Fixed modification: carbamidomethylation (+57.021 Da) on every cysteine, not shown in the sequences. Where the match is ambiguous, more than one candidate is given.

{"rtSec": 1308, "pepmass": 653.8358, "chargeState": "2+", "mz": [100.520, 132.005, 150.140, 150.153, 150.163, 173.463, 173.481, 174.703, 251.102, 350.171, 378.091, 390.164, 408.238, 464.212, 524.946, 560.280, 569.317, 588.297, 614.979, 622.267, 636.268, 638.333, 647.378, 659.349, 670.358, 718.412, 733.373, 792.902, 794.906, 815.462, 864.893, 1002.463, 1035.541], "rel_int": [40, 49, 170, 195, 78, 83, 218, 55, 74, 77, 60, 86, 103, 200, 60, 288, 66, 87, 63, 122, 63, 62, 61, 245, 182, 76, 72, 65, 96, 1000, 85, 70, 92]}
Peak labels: 647.378 (y(6)) | 718.412 (y(7) +A) | 815.462 (y(8) +P) | 408.238 (y(8)++) | 1035.541 (y(10) +GY)
Peptide matches:
1. AAEGYPAGTITQK (0.90)
Mods: none
Formula: C57H91N15O20
Monoisotopic mass: 1305.6565 Da
Precursor mass error: +0.4 ppm
Explained intensity: 31%
Cleavages seen: 4 of 12
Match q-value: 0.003
Observed mass: 1305.657 Da
Cleavage: one end was not made by the enzyme
Order taken from the database: A1-E3, G4-Y5, G8-K13

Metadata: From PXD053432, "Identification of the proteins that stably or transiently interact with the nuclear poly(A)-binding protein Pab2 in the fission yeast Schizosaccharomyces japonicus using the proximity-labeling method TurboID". The sample is from Schizosaccharomyces japonicus. Proteolysis was carried out with trypsin. The measurements used Orbitrap Fusion as the mass spectrometer and HCD for fragmentation.